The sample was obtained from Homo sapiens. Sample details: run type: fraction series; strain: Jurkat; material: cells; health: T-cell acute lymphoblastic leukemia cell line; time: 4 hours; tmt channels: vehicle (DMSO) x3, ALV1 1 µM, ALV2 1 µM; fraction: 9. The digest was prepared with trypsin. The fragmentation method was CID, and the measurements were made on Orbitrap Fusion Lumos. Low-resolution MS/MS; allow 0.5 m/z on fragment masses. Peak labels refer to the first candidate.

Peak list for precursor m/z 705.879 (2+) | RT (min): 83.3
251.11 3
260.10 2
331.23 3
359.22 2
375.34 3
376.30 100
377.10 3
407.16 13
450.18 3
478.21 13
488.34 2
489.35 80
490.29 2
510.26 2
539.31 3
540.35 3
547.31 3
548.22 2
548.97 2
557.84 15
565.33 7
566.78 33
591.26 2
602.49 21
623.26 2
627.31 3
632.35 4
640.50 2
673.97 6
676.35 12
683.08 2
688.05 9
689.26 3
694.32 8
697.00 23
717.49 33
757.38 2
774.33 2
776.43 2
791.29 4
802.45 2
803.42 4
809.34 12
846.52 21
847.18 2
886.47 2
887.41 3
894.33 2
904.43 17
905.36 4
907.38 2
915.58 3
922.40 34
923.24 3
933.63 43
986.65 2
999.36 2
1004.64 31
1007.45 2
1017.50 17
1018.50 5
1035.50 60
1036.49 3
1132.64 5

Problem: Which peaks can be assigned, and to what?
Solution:
376.30  y1 +K[TMT6plex]
489.35  y2 +L
602.49  y3 +L
717.49  y4 +D
846.52  y5 +E
933.63  y6 +S
1004.64  y7 +A
1132.64  y8 +Q
566.78  y8++
632.35  y9++ +M
407.16  b3 +FMQ
478.21  b4 +A
565.33  b5 +S
694.32  b6 +E
809.34  b7 +D
922.40  b8 +L
1035.50  b9 +L
359.22  y1-NH3
915.58  y6-H2O
986.65  y7-H2O
557.84  y8-H2O++
547.31  b5-H2O
676.35  b6-H2O
791.29  b7-H2O
904.43  b8-H2O
1017.50  b9-H2O
251.11  a2
450.18  a4
697.00  precursor-H2O++
490.29  y2 13C
923.24  b8 13C
1036.49  b9 13C

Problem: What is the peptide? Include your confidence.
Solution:
- FMQASEDLLK[TMT6plex] (0.99)

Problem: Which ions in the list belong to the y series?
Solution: y1, y2, y3, y4, y5, y6, y7, y8 and y9.

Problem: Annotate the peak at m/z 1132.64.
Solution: Identity of m/z 1132.64: y8 - the last 8 residues (QASEDLLK), charge 1+.

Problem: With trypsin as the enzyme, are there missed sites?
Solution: Missed sites: 0.

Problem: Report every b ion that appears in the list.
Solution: b3, b4, b5, b6, b7, b8 and b9.